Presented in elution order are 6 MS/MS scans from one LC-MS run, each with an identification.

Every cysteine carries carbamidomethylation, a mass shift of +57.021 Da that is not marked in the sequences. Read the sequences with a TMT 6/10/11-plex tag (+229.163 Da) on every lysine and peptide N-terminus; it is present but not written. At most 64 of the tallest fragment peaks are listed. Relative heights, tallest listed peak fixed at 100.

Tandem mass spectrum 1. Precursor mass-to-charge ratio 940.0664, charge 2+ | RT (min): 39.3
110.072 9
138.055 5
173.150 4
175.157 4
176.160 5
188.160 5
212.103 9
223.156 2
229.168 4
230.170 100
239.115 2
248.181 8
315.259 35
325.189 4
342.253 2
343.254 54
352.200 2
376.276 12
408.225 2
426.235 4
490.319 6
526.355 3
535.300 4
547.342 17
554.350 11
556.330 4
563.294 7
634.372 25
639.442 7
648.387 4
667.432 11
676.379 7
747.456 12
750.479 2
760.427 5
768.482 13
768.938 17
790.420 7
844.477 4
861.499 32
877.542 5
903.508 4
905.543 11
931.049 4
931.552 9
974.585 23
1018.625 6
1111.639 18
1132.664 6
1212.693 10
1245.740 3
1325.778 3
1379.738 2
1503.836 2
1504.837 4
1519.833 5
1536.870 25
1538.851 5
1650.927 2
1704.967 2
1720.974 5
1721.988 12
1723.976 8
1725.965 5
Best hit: LPNLTHLNLSGNK
Probability: 0.99
Molecular formula: C78[13C]8H145N21[15N]2O23; Error: +4.8 ppm; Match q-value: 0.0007; Organism: Homo sapiens; Order not fixed by the main ion series: P2-N3
Peak labels:
110.072 9 imm(H)
138.055 5 none
173.150 4 none
175.157 4 none
176.160 5 none
188.160 5 none
212.103 9 PN internal
223.156 2 none
229.168 4 none
230.170 100 intact tag
239.115 2 TH internal
248.181 8 none
315.259 35 a1
325.189 4 PNL internal
342.253 2 none
343.254 54 b1
352.200 2 LTH internal
376.276 12 y1
408.225 2 none
426.235 4 PNLT internal
490.319 6 y2
526.355 3 a3
535.300 4 none
547.342 17 y3
554.350 11 b3
556.330 4 y8^2
563.294 7 PNLTH internal
634.372 25 y4
639.442 7 a4
648.387 4 none
667.432 11 b4
676.379 7 PNLTHL internal
747.456 12 y5
750.479 2 b5-18
760.427 5 y12-17^2
768.482 13 b5
768.938 17 y12^2
790.420 7 none
844.477 4 y6-17
861.499 32 y6
877.542 5 a6
903.508 4 none
905.543 11 b6
931.049 4 parent-18^2
931.552 9 parent-17^2
974.585 23 y7
1018.625 6 b7
1111.639 18 y8
1132.664 6 b8
1212.693 10 y9
1245.740 3 none
1325.778 3 y10
1379.738 2 none
1503.836 2 b12
1504.837 4 none
1519.833 5 y12-17
1536.870 25 y12
1538.851 5 none
1650.927 2 none
1704.967 2 none
1720.974 5 none
1721.988 12 none
1723.976 8 none
1725.965 5 none

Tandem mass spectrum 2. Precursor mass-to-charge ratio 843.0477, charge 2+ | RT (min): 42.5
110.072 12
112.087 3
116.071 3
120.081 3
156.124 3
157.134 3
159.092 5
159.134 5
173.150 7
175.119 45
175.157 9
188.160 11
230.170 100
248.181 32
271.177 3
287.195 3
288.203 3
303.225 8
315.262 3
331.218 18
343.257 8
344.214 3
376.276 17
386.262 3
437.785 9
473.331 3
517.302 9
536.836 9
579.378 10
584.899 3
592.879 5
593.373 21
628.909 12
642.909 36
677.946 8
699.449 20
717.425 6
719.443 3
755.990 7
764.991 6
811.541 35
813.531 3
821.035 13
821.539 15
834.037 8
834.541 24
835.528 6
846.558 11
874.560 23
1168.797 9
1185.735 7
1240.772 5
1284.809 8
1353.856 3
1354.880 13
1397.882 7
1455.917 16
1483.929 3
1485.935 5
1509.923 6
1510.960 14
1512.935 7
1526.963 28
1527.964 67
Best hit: TWKPTLVILR
Probability: 0.99
Molecular formula: C75[13C]8H139N17[15N]2O17; Error: +0.2 ppm; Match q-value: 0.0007; Organism: Homo sapiens; Order not fixed by the main ion series: P4-T5
Peak labels:
110.072 12 none
112.087 3 imm(R-17)
116.071 3 none
120.081 3 none
156.124 3 none
157.134 3 none
159.092 5 imm(W)
159.134 5 none
173.150 7 none
175.119 45 y1
175.157 9 none
188.160 11 none
230.170 100 intact tag
248.181 32 none
271.177 3 y2-17
287.195 3 none
288.203 3 y2
303.225 8 a1
315.262 3 none
331.218 18 b1
343.257 8 none
344.214 3 none
376.276 17 none
386.262 3 none
437.785 9 none
473.331 3 none
517.302 9 b2
536.836 9 b5^2
579.378 10 none
584.899 3 y8^2
592.879 5 none
593.373 21 b6^2
628.909 12 none
642.909 36 b7^2
677.946 8 y9^2
699.449 20 b8^2
717.425 6 none
719.443 3 none
755.990 7 b9^2
764.991 6 none
811.541 35 y7
813.531 3 none
821.035 13 none
821.539 15 none
834.037 8 parent-18^2
834.541 24 parent-17^2
835.528 6 none
846.558 11 a3
874.560 23 b3
1168.797 9 y8
1185.735 7 b6
1240.772 5 none
1284.809 8 b7
1353.856 3 none
1354.880 13 y9
1397.882 7 b8
1455.917 16 none
1483.929 3 none
1485.935 5 none
1509.923 6 none
1510.960 14 none
1512.935 7 none
1526.963 28 none
1527.964 67 none

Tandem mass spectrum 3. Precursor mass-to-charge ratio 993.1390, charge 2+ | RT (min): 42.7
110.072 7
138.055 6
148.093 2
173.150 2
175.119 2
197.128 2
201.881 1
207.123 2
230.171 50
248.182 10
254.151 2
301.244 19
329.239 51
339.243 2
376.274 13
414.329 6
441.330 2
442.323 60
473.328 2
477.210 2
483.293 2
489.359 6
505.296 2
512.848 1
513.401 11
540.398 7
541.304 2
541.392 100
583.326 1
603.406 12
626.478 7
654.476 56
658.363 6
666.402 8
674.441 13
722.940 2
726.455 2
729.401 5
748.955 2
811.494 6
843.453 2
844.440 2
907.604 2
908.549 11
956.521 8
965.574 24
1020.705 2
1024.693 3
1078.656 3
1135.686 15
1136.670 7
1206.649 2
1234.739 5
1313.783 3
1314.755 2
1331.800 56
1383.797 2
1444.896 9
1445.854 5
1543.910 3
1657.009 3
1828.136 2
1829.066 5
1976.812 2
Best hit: VIVIPVGIGPHANLK
Probability: 0.99
Molecular formula: C88[13C]8H163N21[15N]2O21; Error: +1.6 ppm; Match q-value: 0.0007; Organism: Homo sapiens; Order not fixed by the main ion series: none
Peak labels:
110.072 7 imm(H)
138.055 6 none
148.093 2 none
173.150 2 none
175.119 2 none
197.128 2 PV internal
201.881 1 none
207.123 2 none
230.171 50 intact tag
248.182 10 none
254.151 2 PVG internal
301.244 19 a1
329.239 51 b1
339.243 2 none
376.274 13 y1
414.329 6 a2
441.330 2 none
442.323 60 b2
473.328 2 none
477.210 2 none
483.293 2 y7^2
489.359 6 y2
505.296 2 none
512.848 1 none
513.401 11 a3
540.398 7 none
541.304 2 none
541.392 100 b3
583.326 1 none
603.406 12 y3
626.478 7 a4
654.476 56 b4
658.363 6 none
666.402 8 y11^2
674.441 13 y4
722.940 2 y12^2
726.455 2 none
729.401 5 none
748.955 2 b13^2
811.494 6 y5
843.453 2 none
844.440 2 none
907.604 2 b7
908.549 11 y6
956.521 8 none
965.574 24 y7
1020.705 2 b8
1024.693 3 none
1078.656 3 y8
1135.686 15 y9
1136.670 7 none
1206.649 2 none
1234.739 5 y10
1313.783 3 none
1314.755 2 y11-17
1331.800 56 y11
1383.797 2 none
1444.896 9 y12
1445.854 5 none
1543.910 3 none
1657.009 3 y14
1828.136 2 none
1829.066 5 none
1976.812 2 none

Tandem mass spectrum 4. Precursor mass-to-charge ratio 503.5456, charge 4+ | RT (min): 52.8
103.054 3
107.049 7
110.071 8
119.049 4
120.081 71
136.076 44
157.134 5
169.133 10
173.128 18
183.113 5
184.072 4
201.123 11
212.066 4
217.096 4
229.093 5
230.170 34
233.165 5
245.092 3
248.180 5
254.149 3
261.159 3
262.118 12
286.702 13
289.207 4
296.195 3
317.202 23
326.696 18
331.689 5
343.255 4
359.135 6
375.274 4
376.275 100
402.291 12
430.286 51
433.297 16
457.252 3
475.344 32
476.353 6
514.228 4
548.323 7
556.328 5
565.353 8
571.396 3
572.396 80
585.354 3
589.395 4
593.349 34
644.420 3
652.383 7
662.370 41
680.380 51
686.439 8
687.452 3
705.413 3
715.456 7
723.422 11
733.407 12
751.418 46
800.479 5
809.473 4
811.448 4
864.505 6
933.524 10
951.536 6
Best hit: SLYSAISLFNNPVK
Probability: 0.99
Molecular formula: C88[13C]8H153N19[15N]2O25; Error: -1.1 ppm; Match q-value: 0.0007; Organism: Homo sapiens; Order not fixed by the main ion series: L8-F9
Peak labels:
103.054 3 none
107.049 7 none
110.071 8 none
119.049 4 none
120.081 71 imm(F)
136.076 44 imm(Y)
157.134 5 none
169.133 10 none
173.128 18 IS-28 internal
183.113 5 IS-18 internal
184.072 4 none
201.123 11 IS internal
212.066 4 none
217.096 4 none
229.093 5 NN internal
230.170 34 intact tag
233.165 5 LF-28 internal
245.092 3 none
248.180 5 none
254.149 3 none
261.159 3 LF internal
262.118 12 FN internal
286.702 13 y3^2
289.207 4 a1
296.195 3 none
317.202 23 b1
326.696 18 none
331.689 5 none
343.255 4 none
359.135 6 none
375.274 4 none
376.275 100 y1
402.291 12 a2
430.286 51 b2
433.297 16 none
457.252 3 none
475.344 32 y2
476.353 6 none
514.228 4 none
548.323 7 none
556.328 5 none
565.353 8 a3
571.396 3 none
572.396 80 y3
585.354 3 none
589.395 4 none
593.349 34 b3
644.420 3 none
652.383 7 a4
662.370 41 b4-18
680.380 51 b4
686.439 8 y4
687.452 3 none
705.413 3 none
715.456 7 none
723.422 11 a5
733.407 12 b5-18
751.418 46 b5
800.479 5 y5
809.473 4 none
811.448 4 none
864.505 6 b6
933.524 10 b7-18
951.536 6 b7

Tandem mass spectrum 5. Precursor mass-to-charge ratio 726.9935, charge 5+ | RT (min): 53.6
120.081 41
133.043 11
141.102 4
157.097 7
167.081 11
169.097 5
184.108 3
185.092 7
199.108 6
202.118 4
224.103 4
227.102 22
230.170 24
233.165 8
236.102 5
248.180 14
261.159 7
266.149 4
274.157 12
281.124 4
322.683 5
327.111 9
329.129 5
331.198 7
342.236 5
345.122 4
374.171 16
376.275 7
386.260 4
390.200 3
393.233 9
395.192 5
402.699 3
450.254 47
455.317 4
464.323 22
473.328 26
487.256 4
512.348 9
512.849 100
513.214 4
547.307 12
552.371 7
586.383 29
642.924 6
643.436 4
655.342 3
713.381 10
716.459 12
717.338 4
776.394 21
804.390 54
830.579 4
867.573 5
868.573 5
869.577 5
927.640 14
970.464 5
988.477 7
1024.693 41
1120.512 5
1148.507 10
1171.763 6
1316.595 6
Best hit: YGPPCPSCPAPEFLGGPSVFLFPPKPK
Probability: 0.99
Molecular formula: C164[13C]12H263N34[15N]3O41S2; Error: -2.1 ppm; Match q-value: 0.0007; Organism: Homo sapiens; Order not fixed by the main ion series: P4-C5, P6-S7, P9-A10, P11-V19
Peak labels:
120.081 41 imm(F)
133.043 11 imm(C(cam))
141.102 4 PA-28 internal
157.097 7 PS-28 internal
167.081 11 PS-18 internal
169.097 5 PA internal
184.108 3 none
185.092 7 PS internal
199.108 6 PE-28 internal
202.118 4 none
224.103 4 none
227.102 22 PE internal
230.170 24 intact tag
233.165 8 FL-28 internal
236.102 5 none
248.180 14 none
261.159 7 FL internal
266.149 4 PAP internal
274.157 12 none
281.124 4 none
322.683 5 none
327.111 9 CPS-18 internal
329.129 5 CPA internal
331.198 7 none
342.236 5 y5^3
345.122 4 CPS internal
374.171 16 PEF internal
376.275 7 y1
386.260 4 none
390.200 3 EFL internal
393.233 9 b1
395.192 5 PAPE internal
402.699 3 none
450.254 47 b2
455.317 4 y2-18
464.323 22 y4^2
473.328 26 y2
487.256 4 PEFL internal
512.348 9 none
512.849 100 y5^2
513.214 4 PSCPA internal
547.307 12 b3
552.371 7 PPK internal
586.383 29 y6^2
642.924 6 y7^2
643.436 4 none
655.342 3 PAPEFL internal
713.381 10 none
716.459 12 y8^2
717.338 4 none
776.394 21 a5
804.390 54 b5
830.579 4 y3
867.573 5 none
868.573 5 none
869.577 5 none
927.640 14 y4
970.464 5 b7-18
988.477 7 b7
1024.693 41 y5
1120.512 5 a8
1148.507 10 b8
1171.763 6 y6
1316.595 6 b10

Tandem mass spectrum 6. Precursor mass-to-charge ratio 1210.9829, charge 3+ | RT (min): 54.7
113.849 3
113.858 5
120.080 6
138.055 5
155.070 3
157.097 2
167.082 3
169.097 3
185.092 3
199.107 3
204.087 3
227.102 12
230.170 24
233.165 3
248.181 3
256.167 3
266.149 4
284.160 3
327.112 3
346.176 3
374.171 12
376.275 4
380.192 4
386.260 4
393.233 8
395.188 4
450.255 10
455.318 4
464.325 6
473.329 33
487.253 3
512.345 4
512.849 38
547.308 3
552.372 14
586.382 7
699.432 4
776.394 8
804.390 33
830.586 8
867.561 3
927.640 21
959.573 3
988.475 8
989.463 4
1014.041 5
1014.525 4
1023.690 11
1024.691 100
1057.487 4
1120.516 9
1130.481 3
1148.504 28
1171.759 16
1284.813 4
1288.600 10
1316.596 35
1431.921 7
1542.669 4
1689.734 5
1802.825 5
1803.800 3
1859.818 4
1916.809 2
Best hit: YGPPCPSCPAPEFLGGPSVFLFPPKPK
Probability: 0.99
Molecular formula: C164[13C]12H263N34[15N]3O41S2; Error: -3.3 ppm; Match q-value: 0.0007; Organism: Homo sapiens; Order not fixed by the main ion series: P4-C5, P6-S7, P9-A10, P11-V19, F20-L21
Peak labels:
113.849 3 none
113.858 5 none
120.080 6 imm(F)
138.055 5 none
155.070 3 none
157.097 2 PS-28 internal
167.082 3 PS-18 internal
169.097 3 PA internal
185.092 3 PS internal
199.107 3 PE-28 internal
204.087 3 none
227.102 12 PE internal
230.170 24 intact tag
233.165 3 none
248.181 3 none
256.167 3 none
266.149 4 PAP internal
284.160 3 PSV internal
327.112 3 none
346.176 3 none
374.171 12 PEF internal
376.275 4 y1
380.192 4 none
386.260 4 none
393.233 8 b1
395.188 4 none
450.255 10 b2
455.318 4 y2-18
464.325 6 y4^2
473.329 33 y2
487.253 3 PEFL internal
512.345 4 none
512.849 38 y5^2
547.308 3 b3
552.372 14 PPK internal
586.382 7 y6^2
699.432 4 none
776.394 8 a5
804.390 33 b5
830.586 8 y3
867.561 3 none
927.640 21 y4
959.573 3 none
988.475 8 b7
989.463 4 none
1014.041 5 none
1014.525 4 none
1023.690 11 none
1024.691 100 y5
1057.487 4 none
1120.516 9 a8
1130.481 3 none
1148.504 28 b8
1171.759 16 y6
1284.813 4 none
1288.600 10 a10
1316.596 35 b10
1431.921 7 y8
1542.669 4 none
1689.734 5 none
1802.825 5 none
1803.800 3 none
1859.818 4 none
1916.809 2 none

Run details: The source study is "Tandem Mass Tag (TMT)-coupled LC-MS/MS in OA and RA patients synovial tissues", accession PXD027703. Sampled organism(s): Homo sapiens. Recorded for this sample: run type: fraction series; material: synovial tissue; mixed groups: rheumatoid arthritis pools and osteoarthritis pools; extract: high pH reversed-phase peptide fraction. Protein digestion was performed with trypsin. Spectra from Q Exactive, fragmentation method HCD.